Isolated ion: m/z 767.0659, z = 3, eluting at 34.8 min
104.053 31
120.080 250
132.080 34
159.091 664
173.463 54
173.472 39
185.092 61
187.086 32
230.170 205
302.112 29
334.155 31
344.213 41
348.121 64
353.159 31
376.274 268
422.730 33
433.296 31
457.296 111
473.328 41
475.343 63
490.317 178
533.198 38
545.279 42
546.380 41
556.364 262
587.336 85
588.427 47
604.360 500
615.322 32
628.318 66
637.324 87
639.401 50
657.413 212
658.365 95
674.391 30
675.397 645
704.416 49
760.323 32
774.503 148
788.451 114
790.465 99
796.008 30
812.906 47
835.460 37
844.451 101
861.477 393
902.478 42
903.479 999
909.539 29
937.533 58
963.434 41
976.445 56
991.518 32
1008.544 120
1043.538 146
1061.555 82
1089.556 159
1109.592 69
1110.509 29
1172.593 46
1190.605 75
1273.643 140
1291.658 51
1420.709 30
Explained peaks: 376.274 y1+, 490.317 y2+, 604.360 y3+, 675.397 y4+, 861.477 y5+, 1008.544 y6+, 1109.592 y7+, 344.213 b1+, 457.296 b2+, 556.364 b3+, 657.413 b4+, 788.451 b5+, 903.479 b6+, 1089.556 b7+, 1190.605 b8+, 1291.658 b9+, 587.336 y3-NH3+, 658.365 y4-NH3+, 844.451 y5-NH3+, 422.730 y5-NH3++, 991.518 y6-NH3+, 639.401 b4-H2O+, 1172.593 b8-H2O+, 1273.643 b9-H2O+, 1420.709 b10-H2O+, 1061.555 a7+, 302.112 int DW, 334.155 int FW, 348.121 int TMD, 104.053 M immonium, 120.080 F immonium, 159.091 W immonium, 230.170 whole tag
Ranked matches:
* (+229.16)-NIVTMDWTTFWANNK(+229.16) (confidence 99%)
PTMs: a TMT 6/10/11-plex tag on the N-terminus and a TMT 6/10/11-plex tag on K15
Mass error: -5.0 ppm
Intensity explained: 79%
Bond coverage: 14 of 14
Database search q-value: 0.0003
Stretches of unproven order: none

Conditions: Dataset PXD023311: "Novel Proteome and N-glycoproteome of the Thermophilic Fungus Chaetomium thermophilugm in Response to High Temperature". Source organism: Thermochaetoides thermophila. Sample conditions: strain: CGMCC 3.17990; material: mycelium; medium: CCM medium; time: 3 days growth; temperature: 30, 50 and 55 °C mixed in one TMT set; fraction: 8. The proteins underwent trypsin digestion. MS/MS on Q Exactive Plus, fragmentation by HCD.